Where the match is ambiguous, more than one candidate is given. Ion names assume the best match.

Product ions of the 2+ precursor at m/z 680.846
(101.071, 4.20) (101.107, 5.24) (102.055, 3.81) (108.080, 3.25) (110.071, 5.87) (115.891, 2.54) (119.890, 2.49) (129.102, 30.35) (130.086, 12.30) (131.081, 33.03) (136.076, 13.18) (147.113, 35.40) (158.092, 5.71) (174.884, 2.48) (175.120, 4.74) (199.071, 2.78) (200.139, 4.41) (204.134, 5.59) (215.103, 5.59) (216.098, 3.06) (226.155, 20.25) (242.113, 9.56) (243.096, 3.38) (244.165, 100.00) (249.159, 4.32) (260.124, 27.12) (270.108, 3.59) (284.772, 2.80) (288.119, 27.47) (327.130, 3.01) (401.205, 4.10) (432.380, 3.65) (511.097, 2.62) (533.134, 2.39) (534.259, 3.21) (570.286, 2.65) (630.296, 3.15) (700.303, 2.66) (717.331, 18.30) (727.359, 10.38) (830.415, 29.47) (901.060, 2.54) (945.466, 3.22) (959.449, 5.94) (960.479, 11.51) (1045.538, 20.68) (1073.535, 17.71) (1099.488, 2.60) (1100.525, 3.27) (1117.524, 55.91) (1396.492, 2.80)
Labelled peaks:
147.11  y1+
244.17  y2+
570.29  y5+
960.48  y8+
288.12  b2+
401.21  b3+
1117.52  b9+
129.10  y1-H2O+
130.09  y1-NH3+
226.16  y2-H2O+
270.11  b2-H2O+
131.08  a1+
260.12  a2+
327.13  int(PND)
101.11  K immonium
102.06  E immonium
Peptide: (+57.02)-TEISFRPNDPK
Match confidence: fair
Measured neutral mass: 1359.677 Da

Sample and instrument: The sample under study is from Mus musculus. Digest: trypsin. Spectra were acquired on Q Exactive.